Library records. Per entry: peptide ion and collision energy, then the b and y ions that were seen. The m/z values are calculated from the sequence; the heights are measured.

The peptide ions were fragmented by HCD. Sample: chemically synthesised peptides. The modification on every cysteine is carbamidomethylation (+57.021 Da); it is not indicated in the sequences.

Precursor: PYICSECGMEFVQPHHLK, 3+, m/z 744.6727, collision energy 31
- 147.113,25 = y1
- 260.197,5 = y2
- 261.123,78 = b2
- 316.187,9 = y5^2
- 374.207,11 = b3
- 397.256,33 = y3
- 534.315,17 = y4
- 631.367,100 = y5
- 759.426,11 = y6
- 849.890,9 = y14^2
- 858.494,28 = y7
- 929.905,10 = y15^2
- 967.365,10 = b8
- 1005.563,28 = y8
- 1134.605,11 = y9
- 1227.448,10 = b10

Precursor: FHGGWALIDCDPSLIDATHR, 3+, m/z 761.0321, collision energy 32
- 175.119,17 = y1
- 207.116,1 = y3^2
- 242.635,1 = y4^2
- 285.135,41 = b2
- 300.148,1 = y5^2
- 312.178,9 = y2
- 328.651,1 = b6^2
- 342.156,7 = b3
- 356.690,5 = y6^2
- 385.193,5 = b7^2
- 399.178,5 = b4
- 413.226,17 = y3
- 413.233,17 = y7^2
- 441.735,4 = b8^2
- 456.749,5 = y8^2
- 484.263,40 = y4
- 499.248,1 = b9^2
- 505.275,59 = y9^2
- 562.788,4 = y10^2
- 585.257,13 = b5
- 599.290,64 = y5
- 636.777,3 = b11^2
- 642.804,1 = y11^2
- 656.294,44 = b6
- 685.303,1 = b12^2
- 700.317,3 = y12^2
- 712.374,70 = y6
- 756.859,3 = y13^2
- 769.378,79 = b7
- 825.458,30 = y7
- 882.462,33 = b8
- 912.490,34 = y8
- 997.489,16 = b9
- 998.981,4 = y18^2
- 1009.543,100 = y9
- 1124.569,15 = y10
- 1157.520,4 = b10
- 1272.547,22 = b11
- 1284.600,6 = y11
- 1399.627,14 = y12
- 1456.631,1 = b13
- 1512.711,3 = y13
- 1569.715,1 = b14

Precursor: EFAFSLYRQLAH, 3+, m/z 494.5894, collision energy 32
- 156.077,100 = y1
- 227.114,20 = y2
- 277.118,5 = b2
- 312.682,1 = y5^2
- 340.198,2 = y3
- 348.155,1 = b3
- 394.214,9 = y6^2
- 450.756,13 = y7^2
- 468.257,2 = y4
- 494.272,70 = y8^2
- 567.806,39 = y9^2
- 603.325,27 = y10^2
- 624.358,7 = y5
- 676.859,2 = y11^2
- 787.421,17 = y6
- 900.505,6 = y7
- 987.537,14 = y8
- 1134.605,1 = y9

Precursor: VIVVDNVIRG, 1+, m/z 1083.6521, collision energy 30
- 213.160,9 = b2
- 232.140,5 = y2
- 312.228,12 = b3
- 345.224,5 = y3
- 411.297,3 = b4
- 444.293,4 = y4
- 526.324,3 = b5
- 558.336,100 = y5
- 640.366,12 = b6
- 673.363,4 = y6
- 739.435,13 = b7
- 871.500,2 = y8

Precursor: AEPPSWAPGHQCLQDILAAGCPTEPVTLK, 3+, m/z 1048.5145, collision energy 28
- 147.113,6 = y1
- 201.087,17 = b2
- 260.197,9 = y2
- 298.140,7 = b3
- 361.245,18 = y3
- 395.193,4 = b4
- 442.758,4 = y8^2
- 460.313,2 = y4
- 522.773,9 = y9^2
- 557.366,76 = y5
- 622.321,3 = y12^2
- 668.304,11 = b6
- 678.863,3 = y13^2
- 686.408,7 = y6
- 716.327,2 = b13^2
- 739.341,39 = b7
- 787.456,5 = y7
- 836.394,3 = b8
- 837.870,14 = b15^2
- 884.509,99 = y8
- 894.412,26 = b16^2
- 950.954,28 = b17^2
- 986.473,13 = b18^2
- 1021.991,12 = b19^2
- 1030.474,9 = b10
- 1044.539,32 = y9
- 1050.502,7 = b20^2
- 1101.561,100 = y10
- 1154.575,3 = y21^2
- 1172.598,62 = y11
- 1203.101,10 = y22^2
- 1238.620,4 = y23^2
- 1243.635,64 = y12
- 1356.719,30 = y13
- 1423.702,4 = y26^2
- 1469.803,5 = y14
- 1584.830,3 = y15

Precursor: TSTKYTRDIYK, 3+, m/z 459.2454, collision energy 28
- 147.113,42 = y1
- 189.087,40 = b2
- 290.135,1 = b3
- 310.176,16 = y2
- 347.698,1 = y5^2
- 398.222,5 = y6^2
- 418.230,1 = b4
- 419.725,3 = b7^2
- 423.260,12 = y3
- 477.238,32 = b8^2
- 479.753,33 = y7^2
- 533.780,19 = b9^2
- 538.287,2 = y4
- 543.801,34 = y8^2
- 581.293,1 = b5
- 594.325,100 = y9^2
- 615.312,15 = b10^2
- 637.841,56 = y10^2
- 694.388,1 = y5
- 795.436,3 = y6
- 953.469,1 = b8
- 958.499,9 = y7
- 1066.553,2 = b9
- 1086.594,1 = y8

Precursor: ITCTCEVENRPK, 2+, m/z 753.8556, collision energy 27
- 215.139,10 = b2
- 244.166,27 = y2
- 514.310,21 = y4
- 643.352,25 = y5
- 646.790,100 = y10^2
- 697.314,90 = y11^2
- 742.421,21 = y6
- 864.359,10 = b7
- 871.463,11 = y7
- 1031.494,26 = y8
- 1132.542,35 = y9
- 1263.546,22 = b10
- 1292.572,31 = y10